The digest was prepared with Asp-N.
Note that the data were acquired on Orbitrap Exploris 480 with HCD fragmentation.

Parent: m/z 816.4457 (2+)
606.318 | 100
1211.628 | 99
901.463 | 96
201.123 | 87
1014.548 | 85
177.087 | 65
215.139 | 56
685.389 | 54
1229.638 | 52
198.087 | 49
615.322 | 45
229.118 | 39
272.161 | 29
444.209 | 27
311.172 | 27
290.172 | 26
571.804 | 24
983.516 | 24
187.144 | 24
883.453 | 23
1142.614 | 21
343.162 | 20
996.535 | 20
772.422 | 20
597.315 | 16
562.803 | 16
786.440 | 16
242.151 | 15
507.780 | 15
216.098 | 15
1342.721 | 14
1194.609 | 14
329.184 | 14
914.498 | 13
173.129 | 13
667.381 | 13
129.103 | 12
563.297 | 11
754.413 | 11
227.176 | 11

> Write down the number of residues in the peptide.
Peptide length = 15 residues.

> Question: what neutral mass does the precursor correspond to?
Multiplying (m/z − 1.00728) by 2 gives a neutral mass of 1630.877 Da.

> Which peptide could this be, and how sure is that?
DLNTKISEIQSILTG
How sure: 99%

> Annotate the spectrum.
{"177.087": "y_2", "187.144": "internal LT-CO", "198.087": "internal NT-H2O", "201.123": "a_2", "215.139": "internal LT", "216.098": "internal NT", "227.176": "internal IL", "229.118": "b_2", "242.151": "internal IQ", "272.161": "y_3-H2O", "290.172": "y_3", "311.172": "internal LNT-H2O", "329.184": "internal LNT", "343.162": "b_3", "444.209": "b_4", "507.780": "b_9++", "562.803": "b_10-H2O++", "563.297": "b_10-NH3++", "571.804": "b_10++", "606.318": "b_11-H2O++", "615.322": "b_11++", "667.381": "b_6-H2O", "685.389": "b_6", "754.413": "b_7-H2O", "772.422": "b_7", "883.453": "b_8-H2O", "901.463": "b_8", "996.535": "b_9-H2O", "1014.548": "b_9", "1142.614": "b_10", "1211.628": "b_11-H2O", "1229.638": "b_11", "1342.721": "b_12"}

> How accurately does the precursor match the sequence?
Computed m/z 816.4462, giving -0.6 ppm error.